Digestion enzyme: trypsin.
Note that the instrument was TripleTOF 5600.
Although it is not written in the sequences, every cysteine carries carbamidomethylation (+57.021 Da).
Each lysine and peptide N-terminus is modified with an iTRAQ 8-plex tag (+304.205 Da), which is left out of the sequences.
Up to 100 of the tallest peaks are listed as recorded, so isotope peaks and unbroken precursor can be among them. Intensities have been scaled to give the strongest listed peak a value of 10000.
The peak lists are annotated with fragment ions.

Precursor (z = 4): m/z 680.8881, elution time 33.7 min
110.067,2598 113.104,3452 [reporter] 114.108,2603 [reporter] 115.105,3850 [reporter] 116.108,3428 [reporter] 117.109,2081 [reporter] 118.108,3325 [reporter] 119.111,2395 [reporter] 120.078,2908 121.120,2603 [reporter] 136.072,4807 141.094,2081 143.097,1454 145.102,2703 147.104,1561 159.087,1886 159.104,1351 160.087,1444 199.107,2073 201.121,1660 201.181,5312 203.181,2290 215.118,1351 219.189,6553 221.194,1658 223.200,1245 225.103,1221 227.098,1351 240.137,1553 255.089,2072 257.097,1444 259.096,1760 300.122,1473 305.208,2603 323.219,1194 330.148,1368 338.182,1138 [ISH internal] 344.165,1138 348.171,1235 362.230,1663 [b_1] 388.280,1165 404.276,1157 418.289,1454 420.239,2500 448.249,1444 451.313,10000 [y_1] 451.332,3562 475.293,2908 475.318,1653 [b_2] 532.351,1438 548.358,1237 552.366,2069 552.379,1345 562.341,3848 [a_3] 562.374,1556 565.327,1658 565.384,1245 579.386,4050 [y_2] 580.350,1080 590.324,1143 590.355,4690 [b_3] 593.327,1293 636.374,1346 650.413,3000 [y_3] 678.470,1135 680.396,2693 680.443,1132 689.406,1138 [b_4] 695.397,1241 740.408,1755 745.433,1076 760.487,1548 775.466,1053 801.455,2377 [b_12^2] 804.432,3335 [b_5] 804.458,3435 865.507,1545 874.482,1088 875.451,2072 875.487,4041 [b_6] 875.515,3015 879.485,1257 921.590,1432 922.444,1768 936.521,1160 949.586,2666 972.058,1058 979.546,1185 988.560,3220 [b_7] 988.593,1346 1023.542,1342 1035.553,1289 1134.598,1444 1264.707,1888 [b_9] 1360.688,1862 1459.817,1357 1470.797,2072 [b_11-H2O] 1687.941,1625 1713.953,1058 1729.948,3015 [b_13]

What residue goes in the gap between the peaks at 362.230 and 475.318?
They sit 113.088 apart, and that matches leucine or isoleucine (L/I) (residue mass 113.084).

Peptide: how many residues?
It contains 19 residues.

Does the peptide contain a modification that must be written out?
The answer is no.

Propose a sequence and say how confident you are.
GLDVDALYISHIQVNQAQK (confidence 99%)

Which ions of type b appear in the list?
b1, b2, b3, b4, b5, b6, b7, b9, b12 and b13.

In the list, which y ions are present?
y1, y2 and y3.

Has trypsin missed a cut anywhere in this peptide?
None.

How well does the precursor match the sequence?
theoretical_mz=680.8852; error=+4.2 ppm.